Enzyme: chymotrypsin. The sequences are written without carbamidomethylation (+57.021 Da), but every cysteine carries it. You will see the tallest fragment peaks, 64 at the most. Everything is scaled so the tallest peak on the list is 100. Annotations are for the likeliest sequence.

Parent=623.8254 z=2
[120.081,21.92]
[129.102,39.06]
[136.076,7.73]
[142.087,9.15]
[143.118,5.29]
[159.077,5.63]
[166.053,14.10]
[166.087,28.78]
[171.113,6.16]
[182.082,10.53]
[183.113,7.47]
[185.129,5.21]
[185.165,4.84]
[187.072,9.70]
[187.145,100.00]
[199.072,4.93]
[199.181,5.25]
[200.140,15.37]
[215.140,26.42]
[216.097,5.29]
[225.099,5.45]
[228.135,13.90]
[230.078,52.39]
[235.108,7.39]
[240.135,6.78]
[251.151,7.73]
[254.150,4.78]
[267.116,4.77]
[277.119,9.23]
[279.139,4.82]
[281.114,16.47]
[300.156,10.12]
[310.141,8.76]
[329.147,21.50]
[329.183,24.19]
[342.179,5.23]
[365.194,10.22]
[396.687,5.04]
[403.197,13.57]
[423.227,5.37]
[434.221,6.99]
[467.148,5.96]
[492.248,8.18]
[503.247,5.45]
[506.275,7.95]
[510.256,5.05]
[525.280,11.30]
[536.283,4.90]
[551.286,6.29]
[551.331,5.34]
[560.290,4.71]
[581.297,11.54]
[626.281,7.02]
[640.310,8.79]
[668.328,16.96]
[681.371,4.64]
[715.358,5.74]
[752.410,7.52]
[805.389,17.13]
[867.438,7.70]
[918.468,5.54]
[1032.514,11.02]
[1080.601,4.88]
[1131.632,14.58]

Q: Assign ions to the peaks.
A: 166.087: y1 +F | 281.114: y2 +D | 581.297: y5 +KTA | 668.328: y6 +S | 805.389: y7 +H | 403.197: y7 2+ | 918.468: y8 +L | 1032.514: y9 +N | 215.140: b2 +TI | 329.183: b3 +N | 187.145: a2 | 365.194: NLH internal | 120.081: imm. F

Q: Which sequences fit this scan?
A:
1) TINLHSKTADF (0.99)

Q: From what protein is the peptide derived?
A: 32 kDa beta-galactoside-binding lectin (lec-1, P36573), residues 41 to 51.